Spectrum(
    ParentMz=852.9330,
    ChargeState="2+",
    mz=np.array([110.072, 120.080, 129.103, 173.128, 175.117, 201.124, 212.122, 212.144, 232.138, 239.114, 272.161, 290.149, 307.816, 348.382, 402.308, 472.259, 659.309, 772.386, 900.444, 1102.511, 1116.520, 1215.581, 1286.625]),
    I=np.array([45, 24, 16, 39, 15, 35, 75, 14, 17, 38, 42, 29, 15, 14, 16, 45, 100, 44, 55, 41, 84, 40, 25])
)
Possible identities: unassigned
Measured neutral mass: 1703.851 Da

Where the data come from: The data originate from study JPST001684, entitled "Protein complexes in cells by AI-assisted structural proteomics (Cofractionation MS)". This sample is of Bacillus subtilis subsp. subtilis str. 168 origin. Conditions of this sample: strain: 168. The protease used was trypsin. MS used: Q Exactive.